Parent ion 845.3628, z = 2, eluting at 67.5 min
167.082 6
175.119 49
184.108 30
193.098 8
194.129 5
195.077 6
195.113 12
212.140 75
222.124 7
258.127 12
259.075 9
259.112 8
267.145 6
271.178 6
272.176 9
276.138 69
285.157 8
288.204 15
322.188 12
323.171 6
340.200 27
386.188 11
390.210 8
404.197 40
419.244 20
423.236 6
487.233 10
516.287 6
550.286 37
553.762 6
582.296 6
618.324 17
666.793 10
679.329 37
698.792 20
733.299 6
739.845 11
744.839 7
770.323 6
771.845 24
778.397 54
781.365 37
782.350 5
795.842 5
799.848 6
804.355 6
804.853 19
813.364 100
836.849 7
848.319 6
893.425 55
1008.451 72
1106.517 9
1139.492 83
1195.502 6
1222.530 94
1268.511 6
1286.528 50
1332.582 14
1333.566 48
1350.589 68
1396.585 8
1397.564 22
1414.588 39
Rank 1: M(ox)KQM(ox)MDDVEMMIR (moderate, 75%) / M(ox)KQMM(ox)DDVEMMIR (very low, 25%)
The fragments leave the site open.
Peak labels (best match): 175.119 -> y1, 212.140 -> b2-CH4SO, 258.127 -> b2-H2O, 259.112 -> b2-NH3, 271.178 -> y2-NH3, 276.138 -> b2, 288.204 -> y2, 340.200 -> b3-CH4SO, 386.188 -> b3-H2O, 404.197 -> b3, 419.244 -> y3, 487.233 -> b4-CH4SO, 550.286 -> y4, 679.329 -> y5, 698.792 -> y11-H2O²⁺, 733.299 -> b6-CH4SO, 739.845 -> y12-CH4SO²⁺, 771.845 -> y12²⁺, 778.397 -> y6, 813.364 -> parent-CH4SO²⁺, 836.849 -> parent-NH3²⁺, 893.425 -> y7, 1008.451 -> y8, 1139.492 -> y9, 1222.530 -> y10-CH4SO, 1268.511 -> y10-H2O, 1286.528 -> y10, 1350.589 -> y11-CH4SO, 1396.585 -> y11-H2O, 1397.564 -> y11-NH3, 1414.588 -> y11

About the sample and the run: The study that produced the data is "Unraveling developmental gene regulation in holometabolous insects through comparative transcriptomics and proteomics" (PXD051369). The sample material stems from Bombyx mori. Recorded for this sample: material: whole animal; time: pupa, day 3 post-pupation; stage: pupa. Peptides were produced with trypsin as the protease. Measured on Orbitrap Exploris 480 (HCD).